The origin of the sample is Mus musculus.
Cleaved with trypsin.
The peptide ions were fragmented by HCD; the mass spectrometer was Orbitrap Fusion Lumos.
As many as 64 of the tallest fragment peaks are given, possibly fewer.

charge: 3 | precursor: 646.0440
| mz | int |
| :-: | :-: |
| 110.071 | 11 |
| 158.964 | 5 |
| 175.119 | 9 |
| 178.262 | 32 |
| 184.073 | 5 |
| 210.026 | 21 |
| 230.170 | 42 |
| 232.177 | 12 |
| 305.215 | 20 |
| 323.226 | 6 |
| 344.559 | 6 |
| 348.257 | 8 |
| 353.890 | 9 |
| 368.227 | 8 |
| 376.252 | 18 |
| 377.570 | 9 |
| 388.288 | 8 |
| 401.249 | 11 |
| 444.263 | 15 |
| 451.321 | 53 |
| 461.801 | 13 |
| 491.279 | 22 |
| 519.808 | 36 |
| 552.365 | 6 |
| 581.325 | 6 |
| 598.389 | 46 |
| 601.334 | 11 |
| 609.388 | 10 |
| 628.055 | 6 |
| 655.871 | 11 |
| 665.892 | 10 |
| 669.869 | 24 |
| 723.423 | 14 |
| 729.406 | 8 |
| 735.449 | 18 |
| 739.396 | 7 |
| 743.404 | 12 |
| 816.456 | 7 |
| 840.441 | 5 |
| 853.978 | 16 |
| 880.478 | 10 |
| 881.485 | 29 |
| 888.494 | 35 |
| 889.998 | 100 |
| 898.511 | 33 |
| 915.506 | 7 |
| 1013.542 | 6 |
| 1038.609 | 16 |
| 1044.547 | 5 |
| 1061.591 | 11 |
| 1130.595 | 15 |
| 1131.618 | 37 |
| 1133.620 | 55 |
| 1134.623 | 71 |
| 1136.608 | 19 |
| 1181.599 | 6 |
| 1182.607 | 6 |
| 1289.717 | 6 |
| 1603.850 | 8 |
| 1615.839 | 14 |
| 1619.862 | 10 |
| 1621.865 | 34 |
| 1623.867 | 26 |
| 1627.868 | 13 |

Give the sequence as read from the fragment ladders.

The 3+ precursor at m/z 646.0440 corresponds to a neutral mass of 1935.110 Da.

y ions, from the C-terminus, starting at water plus a proton (19.018):
y1 451.321: +432.303 = K(+304.21)
y2 598.389: +147.068 = F
y3 735.449: +137.060 = H
y4 898.511: +163.062 = Y
y5 1013.542: +115.031 = D
From the final y ion to the full peptide (MH+): 922.58 = possibly K(+304.21) + W, after taking off the terminal +304.21

b ions, from the N-terminus, starting at a proton (1.007):
b1 376.252: +375.245 = A with the terminal +304.21
b2 491.279: +115.027 = D
b4 1038.609: +547.330 = possibly D + K(+304.21)

b 491.279 plus y 1013.542 differs from the neutral mass plus two protons by 432.30 = K(+304.21)

The spectrum matches [TMTpro]-ADK[TMTpro]DYHFK[TMTpro], whose calculated mass is 1935.104 Da.

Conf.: 0.99
Matched peaks: imm. H at 110.071, intact tag at 305.215, a1 at 348.257, y3^2 at 368.227, b1 at 376.252, y1 at 451.321, b2 at 491.279, b4^2 at 519.808, y2 at 598.389, b5^2 at 601.334, b6^2 at 669.869, y6^2 at 723.423, y3 at 735.449, b7^2 at 743.404, y4-NH3 at 881.485, y4 at 898.511, y5 at 1013.542, b4 at 1038.609